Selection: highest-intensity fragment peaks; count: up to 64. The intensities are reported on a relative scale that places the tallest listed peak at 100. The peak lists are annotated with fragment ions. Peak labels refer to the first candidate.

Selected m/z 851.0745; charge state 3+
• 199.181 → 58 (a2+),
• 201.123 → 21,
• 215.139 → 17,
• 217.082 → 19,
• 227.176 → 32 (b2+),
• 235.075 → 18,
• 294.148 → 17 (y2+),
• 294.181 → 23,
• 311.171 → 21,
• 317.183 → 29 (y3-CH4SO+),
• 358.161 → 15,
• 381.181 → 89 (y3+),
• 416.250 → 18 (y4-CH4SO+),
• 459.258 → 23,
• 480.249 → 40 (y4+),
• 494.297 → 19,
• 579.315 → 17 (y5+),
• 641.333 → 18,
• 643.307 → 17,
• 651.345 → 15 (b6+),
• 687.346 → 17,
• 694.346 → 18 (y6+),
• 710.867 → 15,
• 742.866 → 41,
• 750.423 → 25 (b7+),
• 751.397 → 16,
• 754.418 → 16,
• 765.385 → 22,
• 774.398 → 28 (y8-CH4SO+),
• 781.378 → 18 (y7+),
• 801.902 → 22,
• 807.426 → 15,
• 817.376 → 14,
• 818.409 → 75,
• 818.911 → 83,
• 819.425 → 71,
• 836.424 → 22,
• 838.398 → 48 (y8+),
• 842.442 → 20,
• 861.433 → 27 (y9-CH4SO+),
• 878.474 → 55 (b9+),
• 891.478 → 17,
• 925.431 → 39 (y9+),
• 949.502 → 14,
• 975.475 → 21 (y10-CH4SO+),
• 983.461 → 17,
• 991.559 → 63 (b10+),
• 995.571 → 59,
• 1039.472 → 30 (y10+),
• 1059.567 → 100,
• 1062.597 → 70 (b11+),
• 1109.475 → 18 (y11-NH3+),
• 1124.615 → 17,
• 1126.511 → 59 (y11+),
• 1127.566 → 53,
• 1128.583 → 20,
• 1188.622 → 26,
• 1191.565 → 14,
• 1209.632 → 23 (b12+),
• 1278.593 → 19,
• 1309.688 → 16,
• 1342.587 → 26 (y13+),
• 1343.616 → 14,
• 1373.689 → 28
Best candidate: LLTGEHVGALAM(+15.99)SESNSGSDVVSM(+15.99)K (confidence 0.99)
Mods: oxidation on M12 and oxidation on M24 | Precursor error: +2.9 ppm | Neutral mass: 2550.202 Da

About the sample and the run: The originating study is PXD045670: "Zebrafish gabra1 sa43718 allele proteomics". The sample originates from Danio rerio. The sample: material: whole brain homogenate. enzyme=trypsin. MS instrument: Q Exactive.